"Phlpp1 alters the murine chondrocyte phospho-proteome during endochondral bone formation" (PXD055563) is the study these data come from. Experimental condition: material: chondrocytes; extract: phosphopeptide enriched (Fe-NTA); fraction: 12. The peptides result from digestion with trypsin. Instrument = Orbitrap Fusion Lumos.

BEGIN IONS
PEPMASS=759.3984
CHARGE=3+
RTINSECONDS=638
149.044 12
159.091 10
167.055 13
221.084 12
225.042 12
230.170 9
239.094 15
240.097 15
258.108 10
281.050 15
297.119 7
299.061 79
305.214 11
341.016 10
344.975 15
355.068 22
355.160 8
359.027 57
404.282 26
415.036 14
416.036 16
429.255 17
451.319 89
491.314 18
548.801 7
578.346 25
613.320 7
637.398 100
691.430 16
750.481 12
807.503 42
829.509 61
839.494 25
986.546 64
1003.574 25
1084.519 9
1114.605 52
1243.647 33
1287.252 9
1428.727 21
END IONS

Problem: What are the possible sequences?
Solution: [TMTpro]-VSSLS[Phospho]PEQEQGLWK[TMTpro]
Assignment confidence: 99%

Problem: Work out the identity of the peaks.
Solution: 451.319 y1 +K[TMTpro], 637.398 y2 +W, 750.481 y3 +L, 807.503 y4 +G, 404.282 b1 +[TMTpro]-V, 491.314 b2 +S, 578.346 b3 +S, 691.430 b4 +L, 1084.519 b7 +S[Phospho]PE, 986.546 b7-H3PO4, 1114.605 b8-H3PO4, 1243.647 b9-H3PO4, 1428.727 b11-H3PO4, 240.097 internal EQ-H2O, 258.108 internal EQ, 355.160 internal PEQ, 159.091 imm(W), 305.214 tag ion

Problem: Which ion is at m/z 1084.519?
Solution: The ion b7 accounts for m/z 1084.519: the first 7 residues (VSSLSPE), charge 1+.

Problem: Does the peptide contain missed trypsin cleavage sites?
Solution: Zero missed sites.

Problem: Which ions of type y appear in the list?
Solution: y1, y2, y3 and y4.

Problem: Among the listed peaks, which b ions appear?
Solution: b1, b2, b3, b4 and b7.